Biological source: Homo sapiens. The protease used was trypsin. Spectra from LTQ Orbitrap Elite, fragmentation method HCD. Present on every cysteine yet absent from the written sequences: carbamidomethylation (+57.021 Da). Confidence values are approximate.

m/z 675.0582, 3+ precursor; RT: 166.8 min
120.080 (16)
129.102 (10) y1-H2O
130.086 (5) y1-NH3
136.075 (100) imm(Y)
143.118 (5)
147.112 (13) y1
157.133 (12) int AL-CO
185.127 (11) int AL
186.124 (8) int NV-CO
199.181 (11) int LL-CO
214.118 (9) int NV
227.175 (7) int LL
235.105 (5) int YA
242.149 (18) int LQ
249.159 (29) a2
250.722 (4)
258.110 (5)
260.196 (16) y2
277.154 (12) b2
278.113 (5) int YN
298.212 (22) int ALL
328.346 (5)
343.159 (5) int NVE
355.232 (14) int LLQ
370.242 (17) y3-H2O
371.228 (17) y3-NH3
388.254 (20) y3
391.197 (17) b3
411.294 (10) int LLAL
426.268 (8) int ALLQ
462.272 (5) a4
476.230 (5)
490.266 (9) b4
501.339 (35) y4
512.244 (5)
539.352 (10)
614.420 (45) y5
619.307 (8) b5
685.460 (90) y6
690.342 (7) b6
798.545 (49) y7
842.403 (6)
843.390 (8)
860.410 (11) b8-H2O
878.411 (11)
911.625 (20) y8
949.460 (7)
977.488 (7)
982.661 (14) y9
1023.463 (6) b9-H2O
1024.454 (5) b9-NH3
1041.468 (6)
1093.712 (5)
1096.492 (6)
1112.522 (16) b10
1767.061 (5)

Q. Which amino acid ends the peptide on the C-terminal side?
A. Lysine, K.

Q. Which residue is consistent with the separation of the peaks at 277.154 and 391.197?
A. They sit 114.043 apart, and that matches asparagine (N) (residue mass 114.043).

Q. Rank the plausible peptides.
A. LYNVEATSYALLALLQLK (90%)

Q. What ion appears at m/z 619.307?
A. The ion observed at m/z 619.307 is b5. It represents the first 5 residues (LYNVE), charge 1+.

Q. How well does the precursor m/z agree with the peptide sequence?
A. The m/z calculates to 675.0540, so the error is +6.2 ppm.

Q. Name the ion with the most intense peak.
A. The ion at m/z 136.075 is imm(Y), corresponding to the immonium ion of tyrosine.

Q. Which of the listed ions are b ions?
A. b2, b3, b4, b5, b6 and b10.